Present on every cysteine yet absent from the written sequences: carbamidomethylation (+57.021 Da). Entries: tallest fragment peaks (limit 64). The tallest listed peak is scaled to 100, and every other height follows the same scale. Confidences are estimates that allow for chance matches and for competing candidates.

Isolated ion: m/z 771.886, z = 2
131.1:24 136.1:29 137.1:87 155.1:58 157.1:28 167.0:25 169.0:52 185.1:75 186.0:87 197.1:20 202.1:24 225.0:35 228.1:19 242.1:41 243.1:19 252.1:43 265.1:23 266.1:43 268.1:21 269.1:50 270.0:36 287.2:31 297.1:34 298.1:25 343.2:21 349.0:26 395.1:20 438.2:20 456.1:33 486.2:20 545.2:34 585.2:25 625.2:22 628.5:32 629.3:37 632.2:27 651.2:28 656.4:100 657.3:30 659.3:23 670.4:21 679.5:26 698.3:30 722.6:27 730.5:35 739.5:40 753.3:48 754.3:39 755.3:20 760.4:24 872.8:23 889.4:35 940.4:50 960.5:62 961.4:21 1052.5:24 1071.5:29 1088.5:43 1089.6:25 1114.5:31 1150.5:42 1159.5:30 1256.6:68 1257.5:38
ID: GQTPAQAETNYLNK[Label:13C(6)15N(2)]
Match probability: 0.99
Close rivals: none in contention
Mods: a heavy SILAC label on K14; Molecular formula: C59[13C]6H103N17[15N]2O24; Calculated monoisotopic mass: 1541.7565 Da; Intensity explained: 41%; Protein's organism: Homo sapiens; Measured neutral mass: 1541.757 Da
Assigned peaks:
  186.0 b2
  137.1 y1-H2O
  1256.6 y11
  960.5 y8
  155.1 y1
  169.0 b2-NH3
  269.1 y2
  1088.5 y9
  1257.5 y11 13C
  629.3 y11++
  889.4 y7
  545.2 y4
  287.2 b3
  1159.5 y10
  136.1 imm Y
  1071.5 y9-NH3
  679.5 y12++
  1089.6 y9 13C
  760.4 y6
  659.3 y5
  670.4 y12-H2O++
  961.4 y8 13C
  438.2 b5-NH3

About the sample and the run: Sample origin: Homo sapiens. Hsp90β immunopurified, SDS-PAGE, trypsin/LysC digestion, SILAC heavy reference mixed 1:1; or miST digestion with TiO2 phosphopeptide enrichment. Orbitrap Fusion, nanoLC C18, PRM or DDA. The mass spectrometer used for acquisition was Orbitrap Fusion. Expect fragment mass errors of up to 0.5 m/z.